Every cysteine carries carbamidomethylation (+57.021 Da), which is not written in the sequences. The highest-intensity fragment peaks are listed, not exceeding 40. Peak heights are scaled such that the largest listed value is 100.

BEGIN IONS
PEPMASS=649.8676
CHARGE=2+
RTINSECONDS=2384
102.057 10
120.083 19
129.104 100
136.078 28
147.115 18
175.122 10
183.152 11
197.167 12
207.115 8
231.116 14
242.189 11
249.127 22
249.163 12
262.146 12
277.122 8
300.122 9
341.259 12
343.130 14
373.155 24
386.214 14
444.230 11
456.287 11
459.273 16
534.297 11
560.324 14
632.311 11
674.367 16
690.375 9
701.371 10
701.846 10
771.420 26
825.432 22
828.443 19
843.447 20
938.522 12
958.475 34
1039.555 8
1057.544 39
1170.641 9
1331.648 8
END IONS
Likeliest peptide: KIVN[Deamidated]AAGPWVDK (firm)
Matched intensity: 45%
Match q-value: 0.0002
Stretches of unproven order: G7-W9
Peak identities:
- 147.115: y1
- 262.146: y2
- 701.371: y6
- 843.447: y8
- 958.475: y9
- 1057.544: y10
- 1170.641: y11
- 242.189: b2
- 341.259: b3
- 456.287: b4
- 938.522: b9
- 129.104: y1-H2O
- 825.432: y8-H2O

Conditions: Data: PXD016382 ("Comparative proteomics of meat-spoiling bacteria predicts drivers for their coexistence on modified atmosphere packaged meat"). Recorded for this sample: material: bacterial cells; medium: meat simulation medium; time: exponential growth phase. Digestion was done with trypsin. The peptide ions were fragmented by HCD; the mass spectrometer was Q Exactive HF-X.